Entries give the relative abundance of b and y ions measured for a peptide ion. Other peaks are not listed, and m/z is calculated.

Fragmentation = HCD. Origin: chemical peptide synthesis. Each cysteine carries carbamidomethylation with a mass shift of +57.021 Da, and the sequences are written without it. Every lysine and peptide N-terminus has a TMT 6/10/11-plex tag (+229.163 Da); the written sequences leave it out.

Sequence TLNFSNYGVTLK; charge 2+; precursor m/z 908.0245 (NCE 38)
331.218 939 b1
376.276 999 y1
444.302 430 b2
489.360 390 y2
558.345 579 b3
590.407 490 y3
689.476 90 y4
705.413 210 b4
746.497 260 y5
792.445 150 b5
906.488 210 b6
909.561 130 y6
1023.604 80 y7
1069.552 100 b7
1110.636 110 y8
1126.573 160 b8
1225.641 100 b9
1257.704 50 y9
1326.689 50 b10
1371.747 40 y10
1439.773 10 b11
1484.831 20 y11

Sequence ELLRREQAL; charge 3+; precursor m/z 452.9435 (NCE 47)
132.102 360 y1
203.139 80 y2
359.213 999 b1
371.245 160 b4²⁺
386.725 20 y6²⁺
443.267 70 y7²⁺
449.295 30 b5²⁺
472.297 739 b2
499.809 30 y8²⁺
513.817 400 b6²⁺
585.381 250 b3
616.341 40 y5
741.482 50 b4

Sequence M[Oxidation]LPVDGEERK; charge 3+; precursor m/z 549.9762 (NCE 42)
266.692 130 y2²⁺
331.213 390 y3²⁺
376.276 250 y1
377.206 90 b1
424.245 999 y5²⁺
481.759 30 y6²⁺
490.290 100 b2
531.293 10 y7²⁺
532.377 10 y2
579.819 330 y8²⁺
636.361 110 y9²⁺
847.484 30 y5
962.510 20 y6
1061.579 10 y7
1158.632 50 y8

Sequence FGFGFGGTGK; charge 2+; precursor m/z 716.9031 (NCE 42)
376.276 490 y1
377.239 929 b1
433.297 669 y2
434.260 999 b2
534.345 300 y3
581.328 569 b3
591.366 360 y4
638.350 669 b4
648.388 729 y5
785.418 240 b5
795.456 240 y6
842.440 200 b6
852.478 390 y7
899.461 190 b7
999.546 110 y8
1056.568 300 y9

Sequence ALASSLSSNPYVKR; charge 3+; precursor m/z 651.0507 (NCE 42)
175.119 649 y1
266.692 30 y2²⁺
301.207 999 b1
316.226 30 y3²⁺
414.291 599 b2
446.284 270 y5²⁺
485.328 450 b3
503.306 40 y6²⁺
532.377 70 y2
546.822 50 y7²⁺
572.361 330 b4
590.338 40 y8²⁺
646.880 30 y9²⁺
659.393 500 b5
690.396 30 y10²⁺
733.912 70 y11²⁺
769.430 50 y12²⁺
772.477 150 b6
794.509 40 y4
825.972 30 y13²⁺
859.509 90 b7
889.017 30 b13²⁺
891.561 210 y5
946.541 30 b8
1005.604 50 y6
1060.584 70 b9
1092.636 70 y7
1179.668 100 y8
1292.752 40 y9
1379.784 30 y10
1466.816 30 y11
1537.854 20 y12

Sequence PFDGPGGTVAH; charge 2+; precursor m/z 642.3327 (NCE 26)
156.077 789 y1
227.114 390 y2
326.182 60 y3
427.230 20 y4
474.291 30 b2
484.251 20 y5
589.318 509 b3
638.326 30 y7
646.340 70 b4
695.347 290 y8
800.414 50 b6
810.374 10 y9
857.435 80 b7
958.483 330 b8
1057.552 500 b9
1128.589 999 b10